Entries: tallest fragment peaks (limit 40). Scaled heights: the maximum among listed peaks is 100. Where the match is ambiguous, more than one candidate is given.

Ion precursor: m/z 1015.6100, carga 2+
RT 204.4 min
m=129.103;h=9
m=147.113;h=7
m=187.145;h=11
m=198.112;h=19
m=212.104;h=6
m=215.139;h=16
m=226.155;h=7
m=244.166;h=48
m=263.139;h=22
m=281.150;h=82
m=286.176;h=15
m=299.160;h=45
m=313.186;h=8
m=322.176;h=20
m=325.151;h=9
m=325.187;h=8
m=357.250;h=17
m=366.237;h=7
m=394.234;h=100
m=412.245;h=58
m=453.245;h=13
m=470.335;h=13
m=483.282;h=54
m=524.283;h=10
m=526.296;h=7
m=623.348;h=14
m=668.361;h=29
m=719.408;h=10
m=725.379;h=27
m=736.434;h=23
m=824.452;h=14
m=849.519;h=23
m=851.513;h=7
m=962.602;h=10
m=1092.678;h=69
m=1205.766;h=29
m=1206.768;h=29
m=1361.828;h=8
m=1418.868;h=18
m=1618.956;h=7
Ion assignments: 147.11 -> y1, 244.17 -> y2, 357.25 -> y3, 470.34 -> y4, 1092.68 -> y10, 1205.77 -> y11, 1418.87 -> y14, 129.10 -> y1-H2O, 226.16 -> y2-H2O, 286.18 -> internal TIA, 313.19 -> internal IAQ, 325.19 -> internal LPN, 453.25 -> internal PNIQ, 524.28 -> internal PNIQA, 623.35 -> internal PNIQAV, 1206.77 -> y11 iso1
Assignment: (+42.01)-GVTIAQGGVLPNIQAVLLPK
Match probability: 0.90
Close rivals: none
Modifications: acetylation on the N-terminus
Formula: C93H160N24O26
Calculated mass: 2029.1936 Da
Mass error: +5.9 ppm
Matched intensity: 34%
Backbone bonds with an ion: 7 of 19
Stretches of unproven order: G1-Q6, G7-V9, P11-V16

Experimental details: The origin of the sample is Homo sapiens. Sample details: material: prostate tissue, formalin-fixed paraffin-embedded; method: Super-SILAC spike-in standard, SAX fractionation, Q Exactive; extract: whole cell protein extract, FASP digest. Tandem mass spectra were obtained by HCD.